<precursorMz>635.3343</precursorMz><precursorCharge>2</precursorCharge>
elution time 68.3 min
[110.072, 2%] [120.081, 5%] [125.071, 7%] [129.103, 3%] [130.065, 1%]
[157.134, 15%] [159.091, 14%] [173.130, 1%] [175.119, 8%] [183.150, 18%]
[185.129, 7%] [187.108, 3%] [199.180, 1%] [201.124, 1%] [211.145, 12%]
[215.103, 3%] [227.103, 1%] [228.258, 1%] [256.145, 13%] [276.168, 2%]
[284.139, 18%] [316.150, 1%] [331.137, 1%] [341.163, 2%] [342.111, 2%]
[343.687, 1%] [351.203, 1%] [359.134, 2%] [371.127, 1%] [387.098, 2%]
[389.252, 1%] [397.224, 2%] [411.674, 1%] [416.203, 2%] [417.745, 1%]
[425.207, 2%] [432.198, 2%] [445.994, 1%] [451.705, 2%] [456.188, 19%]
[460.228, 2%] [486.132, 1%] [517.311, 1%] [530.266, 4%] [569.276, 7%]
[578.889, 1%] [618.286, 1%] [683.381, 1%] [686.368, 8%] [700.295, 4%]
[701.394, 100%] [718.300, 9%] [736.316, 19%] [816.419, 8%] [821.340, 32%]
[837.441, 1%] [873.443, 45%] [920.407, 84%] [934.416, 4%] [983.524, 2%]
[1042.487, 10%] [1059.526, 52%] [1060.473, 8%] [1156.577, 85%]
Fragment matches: [(175.119, "y1"), (276.168, "y2"), (389.252, "y3"), (517.311, "y4"), (701.394, "y6"), (351.203, "y6²⁺"), (816.419, "y7"), (873.443, "y8"), (1059.526, "y9"), (530.266, "y9²⁺"), (1156.577, "y10"), (211.145, "b2"), (397.224, "b3"), (569.276, "b5"), (683.381, "y6-H2O"), (183.150, "a2"), (256.145, "PW-CO internal"), (284.139, "PW internal"), (341.163, "PWG internal"), (359.134, "WGD internal"), (456.188, "PWGD internal"), (159.091, "imm W")]
Putative peptide: LPWGDPSQITR, probability 0.99
Modified residues: none | Formula: C57H88N16O17 | Calculated mass: 1268.6513 Da | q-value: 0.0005 | Source protein: E3 ubiquitin-protein ligase RNF138 (RNF138, Q8WVD3) | Protein positions: 195-205 | Species: Homo sapiens | Measured neutral mass: 1268.654 Da

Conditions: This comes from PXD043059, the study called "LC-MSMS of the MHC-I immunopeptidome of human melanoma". Organism of origin: Homo sapiens. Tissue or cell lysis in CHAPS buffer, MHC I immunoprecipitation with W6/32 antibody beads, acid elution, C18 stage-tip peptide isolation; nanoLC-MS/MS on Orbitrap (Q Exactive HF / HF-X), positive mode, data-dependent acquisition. Conditions of this sample: extract: MHC class I immunoprecipitated peptides. Proteolytic digestion was not part of the sample preparation.